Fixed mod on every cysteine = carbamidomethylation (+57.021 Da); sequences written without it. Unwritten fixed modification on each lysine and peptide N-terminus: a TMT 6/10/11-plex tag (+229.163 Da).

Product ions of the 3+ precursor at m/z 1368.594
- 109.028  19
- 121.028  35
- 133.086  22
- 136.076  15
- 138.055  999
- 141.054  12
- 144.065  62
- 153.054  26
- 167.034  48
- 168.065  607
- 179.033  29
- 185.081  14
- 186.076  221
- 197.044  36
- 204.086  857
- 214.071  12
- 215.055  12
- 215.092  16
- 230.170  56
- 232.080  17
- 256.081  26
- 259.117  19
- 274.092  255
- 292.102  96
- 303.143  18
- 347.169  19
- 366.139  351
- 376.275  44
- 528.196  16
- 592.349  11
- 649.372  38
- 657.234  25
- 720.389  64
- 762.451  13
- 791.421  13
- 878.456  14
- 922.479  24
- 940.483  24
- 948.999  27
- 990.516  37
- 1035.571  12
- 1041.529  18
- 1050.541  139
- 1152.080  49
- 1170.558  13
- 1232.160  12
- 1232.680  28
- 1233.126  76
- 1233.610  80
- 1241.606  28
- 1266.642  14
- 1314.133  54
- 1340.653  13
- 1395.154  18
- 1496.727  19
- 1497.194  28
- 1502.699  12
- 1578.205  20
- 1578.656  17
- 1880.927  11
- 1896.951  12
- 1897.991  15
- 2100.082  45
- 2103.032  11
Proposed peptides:
  N(HexNAc4Hex5NeuAc2)SSLCALCIGSEK as its M+2 isotope [fairly confident]
Mods: an N-glycan of composition HexNAc4Hex5NeuAc2 on N1 | Bond coverage: 7 of 12 | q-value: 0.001 | Source protein: Serotransferrin (TF, Q29443) | Residues: 514-526 | Organism: Bos taurus | Observed mass: 4102.760 Da (M+2 peak) | Order not shown by the fragments: N1-L4, C5-A6, S11-E12
Assigned peaks: y1 376.275, y3 592.349, y4 649.372, y5 762.451, y6 922.479, y7 1035.571, y9 1266.642, oxonium HexNAc fragment 138.055, oxonium HexNAc fragment 144.065, oxonium HexNAc-2H2O 168.065, oxonium HexNAc-H2O 186.076, oxonium HexNAc 204.086, oxonium NeuAc-H2O 274.092, oxonium NeuAc 292.102, oxonium HexHexNAc 366.139, oxonium Hex2HexNAc 528.196, oxonium HexHexNAcNeuAc 657.234, Y0^2+ 948.999, Y1^2+ 1050.541, Y2^2+ 1152.080, Y3^2+ 1233.126, Y4^2+ 1314.133, Y5^2+ 1395.154, Y1 2100.082, whole tag 230.170

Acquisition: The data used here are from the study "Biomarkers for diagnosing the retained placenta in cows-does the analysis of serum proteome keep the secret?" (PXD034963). Sample source (organism): Bos taurus. The study asked whether the serum proteome of dairy cows reveals biomarkers of retained placenta. Serum collected 12-24 h after calving from 9 cows with retained placenta and 6 with physiologic puerperium was compared by TMT-labelled LC-MS/MS, with each run holding five samples plus a pooled internal standard. The sample: material: serum; time: 12-24 h after calving; mixed groups: retained placenta and physiologic puerperium samples plus pooled internal standard. Cleavage enzyme: trypsin. MS instrument: Q Exactive.